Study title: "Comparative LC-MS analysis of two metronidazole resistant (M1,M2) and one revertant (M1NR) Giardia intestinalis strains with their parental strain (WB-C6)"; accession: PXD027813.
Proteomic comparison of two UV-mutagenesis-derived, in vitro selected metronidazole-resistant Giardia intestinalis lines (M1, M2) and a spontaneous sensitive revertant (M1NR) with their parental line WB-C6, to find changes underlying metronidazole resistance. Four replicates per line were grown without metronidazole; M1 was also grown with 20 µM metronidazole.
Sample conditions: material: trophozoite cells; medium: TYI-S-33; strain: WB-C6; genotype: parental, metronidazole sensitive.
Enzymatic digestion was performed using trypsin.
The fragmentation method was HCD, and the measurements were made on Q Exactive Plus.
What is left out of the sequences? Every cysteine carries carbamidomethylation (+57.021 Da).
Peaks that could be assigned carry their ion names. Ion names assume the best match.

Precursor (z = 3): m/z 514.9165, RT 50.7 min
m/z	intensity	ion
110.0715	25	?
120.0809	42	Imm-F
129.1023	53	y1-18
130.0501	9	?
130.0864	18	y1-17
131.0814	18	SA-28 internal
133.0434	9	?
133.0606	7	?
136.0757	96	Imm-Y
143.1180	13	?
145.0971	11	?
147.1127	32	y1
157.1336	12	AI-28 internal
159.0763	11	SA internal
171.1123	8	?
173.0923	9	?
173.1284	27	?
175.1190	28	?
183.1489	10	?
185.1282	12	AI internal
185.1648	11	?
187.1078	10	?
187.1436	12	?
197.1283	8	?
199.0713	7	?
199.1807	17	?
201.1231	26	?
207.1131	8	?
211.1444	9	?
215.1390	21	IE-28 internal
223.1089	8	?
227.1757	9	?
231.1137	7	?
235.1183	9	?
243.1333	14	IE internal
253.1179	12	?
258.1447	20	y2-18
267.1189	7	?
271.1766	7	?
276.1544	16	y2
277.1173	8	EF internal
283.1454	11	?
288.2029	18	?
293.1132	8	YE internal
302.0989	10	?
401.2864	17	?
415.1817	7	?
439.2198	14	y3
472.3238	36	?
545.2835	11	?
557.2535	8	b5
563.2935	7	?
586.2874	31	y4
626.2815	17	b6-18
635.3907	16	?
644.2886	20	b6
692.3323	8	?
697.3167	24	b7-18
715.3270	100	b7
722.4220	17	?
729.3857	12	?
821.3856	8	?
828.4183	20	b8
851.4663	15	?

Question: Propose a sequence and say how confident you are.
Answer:
  KPDTDSAIEFYEK	high

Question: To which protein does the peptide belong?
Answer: Alpha-SNAP (GL50803_0017224, A8B9B7, Giardia intestinalis), residues 26 to 38.

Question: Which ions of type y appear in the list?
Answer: y1, y2, y3 and y4.